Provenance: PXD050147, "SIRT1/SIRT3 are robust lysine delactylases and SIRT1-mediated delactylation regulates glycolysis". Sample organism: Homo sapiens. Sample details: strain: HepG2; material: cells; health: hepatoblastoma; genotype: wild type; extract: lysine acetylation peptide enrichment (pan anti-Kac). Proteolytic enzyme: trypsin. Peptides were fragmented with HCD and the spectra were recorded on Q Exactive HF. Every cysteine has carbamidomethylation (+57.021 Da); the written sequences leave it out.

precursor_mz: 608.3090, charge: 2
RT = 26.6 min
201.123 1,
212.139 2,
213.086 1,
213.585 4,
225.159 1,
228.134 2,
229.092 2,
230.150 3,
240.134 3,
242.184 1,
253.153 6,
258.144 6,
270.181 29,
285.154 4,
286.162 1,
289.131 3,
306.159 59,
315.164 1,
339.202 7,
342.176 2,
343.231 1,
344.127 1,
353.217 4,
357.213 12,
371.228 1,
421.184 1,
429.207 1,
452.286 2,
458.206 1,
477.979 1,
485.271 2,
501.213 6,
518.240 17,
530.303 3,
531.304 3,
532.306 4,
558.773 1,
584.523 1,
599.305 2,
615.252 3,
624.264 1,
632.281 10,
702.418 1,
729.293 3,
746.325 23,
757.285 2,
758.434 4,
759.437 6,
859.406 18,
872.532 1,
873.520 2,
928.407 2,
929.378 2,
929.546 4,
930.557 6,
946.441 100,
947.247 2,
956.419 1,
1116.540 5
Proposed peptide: VK(+42.01)SINNPDMR
ID confidence: 99%
Other possibilities: nothing close
Modified residues: acetylation on K2 | Calculated mass: 1214.6078 Da | Matched intensity: 85% | Organism: Homo sapiens | Measured neutral mass: 1214.603 Da | Order taken from the database: M9-R10
Peak assignments: y2 = 306.16; y3 = 421.18; y4 = 518.24; y5 = 632.28; y6 = 746.33; y7 = 859.41; y8 = 946.44; y9 = 1116.54; y9^2+ = 558.77; b2 = 270.18; b3 = 357.21; y2-NH3 = 289.13; y4-NH3 = 501.21; y5-NH3 = 615.25; y6-NH3 = 729.29; b2-NH3 = 253.15; b3-H2O = 339.20; b4-H2O = 452.29; a2 = 242.18; precursor-H2O^2+ = 599.31; SI internal = 201.12; PD internal = 213.09; IN internal = 228.13; NN internal = 229.09; K(+42.01)S-CO internal = 230.15; K(+42.01)S-H2O internal = 240.13; K(+42.01)S internal = 258.14; SIN internal = 315.16; INN internal = 342.18; PDM internal = 344.13; K(+42.01)SI-H2O internal = 353.22; K(+42.01)SI internal = 371.23; SINN internal = 429.21; K(+42.01)SIN internal = 485.27